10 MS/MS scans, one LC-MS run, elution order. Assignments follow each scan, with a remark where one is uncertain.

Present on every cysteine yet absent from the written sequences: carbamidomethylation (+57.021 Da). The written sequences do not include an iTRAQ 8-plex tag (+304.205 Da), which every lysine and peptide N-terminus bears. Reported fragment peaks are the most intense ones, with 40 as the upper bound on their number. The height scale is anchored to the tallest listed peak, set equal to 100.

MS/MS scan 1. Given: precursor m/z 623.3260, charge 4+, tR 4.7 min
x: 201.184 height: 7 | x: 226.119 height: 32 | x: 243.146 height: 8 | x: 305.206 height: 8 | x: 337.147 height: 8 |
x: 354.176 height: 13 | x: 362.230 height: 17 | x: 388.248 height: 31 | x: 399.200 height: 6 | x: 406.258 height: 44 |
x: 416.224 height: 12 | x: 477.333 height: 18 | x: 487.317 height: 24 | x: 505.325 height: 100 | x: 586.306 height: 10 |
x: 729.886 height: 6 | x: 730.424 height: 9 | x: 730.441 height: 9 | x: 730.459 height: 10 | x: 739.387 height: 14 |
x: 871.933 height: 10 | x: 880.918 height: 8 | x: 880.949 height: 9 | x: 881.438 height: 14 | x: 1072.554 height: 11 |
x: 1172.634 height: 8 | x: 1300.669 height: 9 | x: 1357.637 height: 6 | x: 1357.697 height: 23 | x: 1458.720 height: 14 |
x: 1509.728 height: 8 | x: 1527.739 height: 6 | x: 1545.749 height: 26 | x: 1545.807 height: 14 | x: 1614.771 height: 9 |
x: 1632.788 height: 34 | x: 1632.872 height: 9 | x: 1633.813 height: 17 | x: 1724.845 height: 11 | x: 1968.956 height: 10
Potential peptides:
- TVPQQSSTGEVNTTPSRPSGR: 99%
Calculated monoisotopic mass: 2489.2777 Da; Intensity explained: 73%; Organism: Arachis hypogaea
Interpreted peaks:
226.12  internal PQ
354.18  internal PQQ
399.20  y4-NH3
406.26  b1
416.22  y4
477.33  a2
487.32  b2-H2O
505.33  b2
586.31  y11^2
730.44  b4
739.39  y7-NH3
871.93  y17-H2O^2
880.92  y17^2
1072.55  y10
1172.63  b9-H2O
1300.67  y12
1357.70  y13
1458.72  y14
1527.74  y15-H2O
1545.75  y15
1614.77  y16-H2O
1632.79  y16
1633.81  b13
1968.96  y19-NH3

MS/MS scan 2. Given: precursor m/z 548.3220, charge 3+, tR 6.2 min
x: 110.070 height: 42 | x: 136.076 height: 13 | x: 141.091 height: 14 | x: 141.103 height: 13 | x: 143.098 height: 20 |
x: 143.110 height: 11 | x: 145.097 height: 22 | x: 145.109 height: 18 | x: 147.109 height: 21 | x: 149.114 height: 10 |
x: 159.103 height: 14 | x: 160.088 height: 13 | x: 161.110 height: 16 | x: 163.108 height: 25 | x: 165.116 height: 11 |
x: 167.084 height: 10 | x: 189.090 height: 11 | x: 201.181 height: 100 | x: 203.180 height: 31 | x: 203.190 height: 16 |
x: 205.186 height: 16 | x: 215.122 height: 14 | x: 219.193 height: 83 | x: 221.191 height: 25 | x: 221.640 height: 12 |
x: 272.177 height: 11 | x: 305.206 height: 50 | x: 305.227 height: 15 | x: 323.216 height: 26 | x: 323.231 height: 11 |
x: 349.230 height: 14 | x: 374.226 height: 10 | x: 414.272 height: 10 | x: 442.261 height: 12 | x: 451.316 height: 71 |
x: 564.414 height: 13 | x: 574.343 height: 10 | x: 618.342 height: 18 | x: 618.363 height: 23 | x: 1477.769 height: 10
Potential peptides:
- GGGAATSTTALK: 60%
- something unlisted: 40%
Interpreted peaks:
451.32  y1
618.34  b5

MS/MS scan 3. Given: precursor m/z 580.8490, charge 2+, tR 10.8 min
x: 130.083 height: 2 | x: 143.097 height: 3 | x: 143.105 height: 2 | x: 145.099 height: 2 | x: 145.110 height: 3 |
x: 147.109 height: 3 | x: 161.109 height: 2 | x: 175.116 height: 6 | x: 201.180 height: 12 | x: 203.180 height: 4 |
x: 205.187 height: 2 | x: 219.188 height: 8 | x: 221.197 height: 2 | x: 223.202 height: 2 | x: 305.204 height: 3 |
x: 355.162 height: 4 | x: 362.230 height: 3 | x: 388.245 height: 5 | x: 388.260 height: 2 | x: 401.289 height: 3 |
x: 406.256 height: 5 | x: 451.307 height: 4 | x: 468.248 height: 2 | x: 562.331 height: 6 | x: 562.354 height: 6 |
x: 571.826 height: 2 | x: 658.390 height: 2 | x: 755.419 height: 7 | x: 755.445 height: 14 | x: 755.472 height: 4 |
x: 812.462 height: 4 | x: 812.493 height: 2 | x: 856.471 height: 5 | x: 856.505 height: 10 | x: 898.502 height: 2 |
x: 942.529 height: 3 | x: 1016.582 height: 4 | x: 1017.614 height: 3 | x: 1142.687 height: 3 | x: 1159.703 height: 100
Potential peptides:
- TPQEILR: 90%
Calculated monoisotopic mass: 1159.6868 Da; Intensity explained: 13%
Interpreted peaks:
175.12  y1
401.29  y3
406.26  b1
658.39  y5
755.45  y6
856.47  b5-NH3

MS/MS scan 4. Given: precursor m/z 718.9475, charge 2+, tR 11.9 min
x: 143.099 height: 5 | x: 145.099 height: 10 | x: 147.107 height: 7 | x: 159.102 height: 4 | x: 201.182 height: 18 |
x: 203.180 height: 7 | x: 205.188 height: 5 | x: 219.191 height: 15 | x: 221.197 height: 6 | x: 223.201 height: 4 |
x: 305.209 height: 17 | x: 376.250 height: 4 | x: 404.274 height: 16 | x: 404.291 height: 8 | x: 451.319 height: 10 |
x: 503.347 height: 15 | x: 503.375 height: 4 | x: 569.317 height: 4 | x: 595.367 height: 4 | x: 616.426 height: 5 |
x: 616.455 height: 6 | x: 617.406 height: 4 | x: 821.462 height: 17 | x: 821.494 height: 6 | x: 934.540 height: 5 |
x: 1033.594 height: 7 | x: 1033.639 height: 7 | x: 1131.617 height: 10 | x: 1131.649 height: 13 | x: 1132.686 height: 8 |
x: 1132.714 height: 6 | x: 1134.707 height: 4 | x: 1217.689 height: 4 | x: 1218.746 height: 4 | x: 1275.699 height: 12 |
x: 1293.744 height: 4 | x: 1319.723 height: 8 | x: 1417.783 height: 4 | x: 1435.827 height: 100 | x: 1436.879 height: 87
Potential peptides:
- VVLPEGSK: 98%
Calculated monoisotopic mass: 1435.8860 Da; Intensity explained: 38%
Interpreted peaks:
305.21  intact tag
404.27  b1
451.32  y1
503.35  b2
595.37  y3
616.43  b3
821.46  y5
934.54  y6
1033.64  y7
1436.88  p

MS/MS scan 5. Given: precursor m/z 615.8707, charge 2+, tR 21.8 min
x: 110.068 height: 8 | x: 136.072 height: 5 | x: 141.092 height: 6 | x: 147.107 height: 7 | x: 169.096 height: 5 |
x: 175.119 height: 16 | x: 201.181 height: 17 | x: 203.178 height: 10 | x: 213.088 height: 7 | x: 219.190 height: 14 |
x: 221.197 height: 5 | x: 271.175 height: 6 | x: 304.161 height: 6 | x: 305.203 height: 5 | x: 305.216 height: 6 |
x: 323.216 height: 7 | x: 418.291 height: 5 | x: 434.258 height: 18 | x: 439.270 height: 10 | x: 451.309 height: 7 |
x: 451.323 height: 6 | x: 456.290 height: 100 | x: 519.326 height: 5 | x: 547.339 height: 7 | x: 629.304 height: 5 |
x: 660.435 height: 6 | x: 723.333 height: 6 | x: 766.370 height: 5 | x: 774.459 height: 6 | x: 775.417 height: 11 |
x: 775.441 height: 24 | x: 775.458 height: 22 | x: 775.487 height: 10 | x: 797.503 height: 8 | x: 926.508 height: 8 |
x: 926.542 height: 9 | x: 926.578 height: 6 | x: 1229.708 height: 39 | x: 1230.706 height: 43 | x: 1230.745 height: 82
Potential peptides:
- ELLDPAIR: 99%
Calculated monoisotopic mass: 1229.7286 Da; Intensity explained: 49%
Interpreted peaks:
175.12  y1
271.18  y2-NH3
305.22  intact tag
434.26  b1
439.27  y4-NH3
456.29  y4
547.34  b2
660.44  b3
775.46  b4
797.50  y7
1230.75  p

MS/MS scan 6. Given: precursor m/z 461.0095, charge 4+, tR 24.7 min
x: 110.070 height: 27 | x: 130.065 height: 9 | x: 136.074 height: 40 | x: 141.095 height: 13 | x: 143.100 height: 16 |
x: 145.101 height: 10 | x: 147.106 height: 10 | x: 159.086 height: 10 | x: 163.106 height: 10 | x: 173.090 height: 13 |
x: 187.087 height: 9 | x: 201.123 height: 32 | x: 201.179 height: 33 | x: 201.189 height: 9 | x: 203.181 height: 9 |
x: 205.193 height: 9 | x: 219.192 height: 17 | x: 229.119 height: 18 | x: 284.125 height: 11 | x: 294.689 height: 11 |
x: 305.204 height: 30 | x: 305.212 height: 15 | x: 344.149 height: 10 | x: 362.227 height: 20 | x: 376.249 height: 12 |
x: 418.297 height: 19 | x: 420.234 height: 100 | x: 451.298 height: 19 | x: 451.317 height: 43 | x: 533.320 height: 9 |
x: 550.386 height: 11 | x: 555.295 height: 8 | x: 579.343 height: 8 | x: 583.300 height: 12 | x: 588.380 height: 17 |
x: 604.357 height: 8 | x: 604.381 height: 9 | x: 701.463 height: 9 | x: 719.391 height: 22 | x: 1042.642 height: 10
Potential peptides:
- DYTDIDLLHK: 99%
Calculated monoisotopic mass: 1840.0192 Da; Intensity explained: 41%
Interpreted peaks:
110.07  H immonium
136.07  Y immonium
294.69  y2^2
305.21  intact tag
420.23  b1
451.32  y1
579.34  y7^2
583.30  b2
588.38  y2
701.46  y3
1042.64  y6

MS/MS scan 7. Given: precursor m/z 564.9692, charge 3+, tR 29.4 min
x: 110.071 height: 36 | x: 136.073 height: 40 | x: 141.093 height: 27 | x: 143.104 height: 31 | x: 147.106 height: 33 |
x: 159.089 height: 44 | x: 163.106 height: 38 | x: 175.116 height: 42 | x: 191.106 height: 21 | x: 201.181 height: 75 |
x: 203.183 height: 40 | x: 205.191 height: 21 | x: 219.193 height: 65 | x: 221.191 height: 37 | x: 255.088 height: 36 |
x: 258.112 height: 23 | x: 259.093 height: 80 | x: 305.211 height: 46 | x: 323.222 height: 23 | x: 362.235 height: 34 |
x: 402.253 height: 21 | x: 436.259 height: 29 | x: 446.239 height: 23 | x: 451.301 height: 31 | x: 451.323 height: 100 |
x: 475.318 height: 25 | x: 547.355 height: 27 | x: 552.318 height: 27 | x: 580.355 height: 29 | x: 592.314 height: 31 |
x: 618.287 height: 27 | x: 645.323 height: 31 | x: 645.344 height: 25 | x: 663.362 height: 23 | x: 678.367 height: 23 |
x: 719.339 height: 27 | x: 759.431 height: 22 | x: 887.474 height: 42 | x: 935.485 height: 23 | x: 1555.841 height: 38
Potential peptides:
- MELQEIQDNIR: 90%
Calculated monoisotopic mass: 1691.8819 Da; Intensity explained: 18%
Interpreted peaks:
175.12  y1
305.21  intact tag
402.25  y3
436.26  b1
645.32  y5
678.37  b3
887.47  y7
935.49  b5

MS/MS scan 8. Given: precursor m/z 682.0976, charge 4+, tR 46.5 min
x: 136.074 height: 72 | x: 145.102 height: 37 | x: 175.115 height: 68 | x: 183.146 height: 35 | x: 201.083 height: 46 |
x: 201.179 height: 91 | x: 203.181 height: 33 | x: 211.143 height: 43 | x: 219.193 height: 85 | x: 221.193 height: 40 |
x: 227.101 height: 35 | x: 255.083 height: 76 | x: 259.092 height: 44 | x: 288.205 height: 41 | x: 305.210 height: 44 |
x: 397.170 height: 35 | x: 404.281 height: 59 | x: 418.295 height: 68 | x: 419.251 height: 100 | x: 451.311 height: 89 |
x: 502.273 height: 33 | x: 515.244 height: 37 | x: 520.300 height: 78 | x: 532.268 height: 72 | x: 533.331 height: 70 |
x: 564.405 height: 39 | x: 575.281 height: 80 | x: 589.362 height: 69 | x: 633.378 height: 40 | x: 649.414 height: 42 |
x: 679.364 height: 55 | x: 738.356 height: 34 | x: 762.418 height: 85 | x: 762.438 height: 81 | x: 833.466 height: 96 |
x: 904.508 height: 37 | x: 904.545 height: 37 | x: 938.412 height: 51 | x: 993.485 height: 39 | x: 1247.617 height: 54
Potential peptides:
- LDFQSDEPELPLVAEYPSSER: 90%
Calculated monoisotopic mass: 2724.3437 Da; Intensity explained: 23%
Interpreted peaks:
136.07  Y immonium
305.21  intact tag
418.30  b1
533.33  b2
575.28  y5
738.36  y6
938.41  y8
993.49  b6-NH3
1247.62  y11

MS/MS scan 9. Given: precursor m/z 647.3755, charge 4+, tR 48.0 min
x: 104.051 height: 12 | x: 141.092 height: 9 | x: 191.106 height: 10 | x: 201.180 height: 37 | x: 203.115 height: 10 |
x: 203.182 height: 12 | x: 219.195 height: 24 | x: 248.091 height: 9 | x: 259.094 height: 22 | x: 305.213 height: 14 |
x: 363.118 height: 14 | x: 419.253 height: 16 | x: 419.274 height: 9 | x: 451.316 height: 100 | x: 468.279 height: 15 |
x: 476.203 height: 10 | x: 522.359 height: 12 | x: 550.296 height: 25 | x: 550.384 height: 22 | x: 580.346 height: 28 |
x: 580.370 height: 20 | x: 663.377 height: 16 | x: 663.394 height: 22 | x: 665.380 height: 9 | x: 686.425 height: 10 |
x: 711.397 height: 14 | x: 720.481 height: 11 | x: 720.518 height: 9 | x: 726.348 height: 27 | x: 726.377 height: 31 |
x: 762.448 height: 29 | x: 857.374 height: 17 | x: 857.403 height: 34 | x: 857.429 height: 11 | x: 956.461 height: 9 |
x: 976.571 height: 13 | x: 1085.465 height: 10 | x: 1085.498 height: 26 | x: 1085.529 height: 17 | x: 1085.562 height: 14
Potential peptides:
- NMIVVDVGGGTGFTTLGIVK: 90%
Calculated monoisotopic mass: 2585.4712 Da; Intensity explained: 32%
Interpreted peaks:
104.05  M immonium
305.21  intact tag
419.25  b1
451.32  y1
550.30  b2
550.38  y2
663.38  b3
720.48  y4
762.45  b4

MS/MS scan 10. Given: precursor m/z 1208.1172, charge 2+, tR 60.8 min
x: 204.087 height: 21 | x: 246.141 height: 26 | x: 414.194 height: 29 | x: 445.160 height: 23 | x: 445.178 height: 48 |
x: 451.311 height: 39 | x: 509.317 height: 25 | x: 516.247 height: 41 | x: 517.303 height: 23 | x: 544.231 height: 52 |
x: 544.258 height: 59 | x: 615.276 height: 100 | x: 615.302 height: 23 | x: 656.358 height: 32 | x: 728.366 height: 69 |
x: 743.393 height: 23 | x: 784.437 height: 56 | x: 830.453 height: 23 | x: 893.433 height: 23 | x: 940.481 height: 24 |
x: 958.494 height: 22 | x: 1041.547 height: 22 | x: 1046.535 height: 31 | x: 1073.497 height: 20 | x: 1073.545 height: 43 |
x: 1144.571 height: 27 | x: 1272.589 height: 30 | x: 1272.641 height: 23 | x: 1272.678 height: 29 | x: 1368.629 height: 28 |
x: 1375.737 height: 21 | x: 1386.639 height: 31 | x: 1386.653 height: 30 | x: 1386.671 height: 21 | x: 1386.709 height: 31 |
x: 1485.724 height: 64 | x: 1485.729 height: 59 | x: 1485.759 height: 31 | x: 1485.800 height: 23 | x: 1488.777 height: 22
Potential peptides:
- GFFGASSDAQNVANDIASLLN: 90%
Calculated monoisotopic mass: 2414.2021 Da; Intensity explained: 26%; Organism: Arachis hypogaea
Interpreted peaks:
246.14  y2
517.30  y5
784.44  b5
940.48  b7-H2O
958.49  b7
1073.55  b8
1144.57  b9
1272.64  b10
1368.63  b11-H2O
1386.65  b11
1485.73  b12

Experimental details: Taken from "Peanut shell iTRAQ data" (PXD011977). Sample species: Arachis hypogaea. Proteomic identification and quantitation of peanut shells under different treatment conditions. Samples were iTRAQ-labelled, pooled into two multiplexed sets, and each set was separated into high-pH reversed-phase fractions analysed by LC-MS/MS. Sample details: run type: fraction series; material: shell; extract: high-pH reversed-phase peptide fraction; itraq channels: mixed treatment conditions. Cleavage enzyme: trypsin. Instrument: TripleTOF 5600.